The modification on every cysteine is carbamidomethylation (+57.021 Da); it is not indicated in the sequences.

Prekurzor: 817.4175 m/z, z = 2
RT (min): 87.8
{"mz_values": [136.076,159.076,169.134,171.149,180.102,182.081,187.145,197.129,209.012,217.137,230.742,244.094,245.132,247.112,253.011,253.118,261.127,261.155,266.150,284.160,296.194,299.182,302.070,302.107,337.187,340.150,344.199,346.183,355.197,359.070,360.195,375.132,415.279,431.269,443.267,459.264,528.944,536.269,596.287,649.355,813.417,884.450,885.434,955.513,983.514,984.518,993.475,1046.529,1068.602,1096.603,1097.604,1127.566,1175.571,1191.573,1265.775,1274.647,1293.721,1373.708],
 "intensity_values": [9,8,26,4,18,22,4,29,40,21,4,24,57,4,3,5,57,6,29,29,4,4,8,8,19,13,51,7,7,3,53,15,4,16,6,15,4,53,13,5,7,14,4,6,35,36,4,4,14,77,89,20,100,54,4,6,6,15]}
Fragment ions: y8+ at 993.475 | y10+ at 1191.573 | y10++ at 596.287 | b2+ at 245.132 | b3+ at 344.199 | b4+ at 443.267 | b8+ at 884.450 | y10-CH4SO+ at 1127.566 | a2+ at 217.137
Call: IMVVPTNEELSM(ox)VR
Estimated probability: 0.60
Alternative assignments: IM(ox)VVPTNEELSMVR [0.30]
The site of the modification is ambiguous.
Protein match: Acetate kinase (ackA, A0A3S6QMF0); Location: 372-385; Protein's organism: Liquorilactobacillus hordei; Precursor neutral mass: 1632.820 Da

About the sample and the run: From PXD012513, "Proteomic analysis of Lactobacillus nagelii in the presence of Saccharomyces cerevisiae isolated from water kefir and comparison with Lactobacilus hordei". Experimental condition: organism: Liquorilactobacillus hordei; strain: TMW 1.1822; material: whole culture cells; treatment: none (single culture); time: 10 hour; medium: water kefir medium. enzyme=trypsin. Instrument = Q Exactive HF; fragmentation = HCD.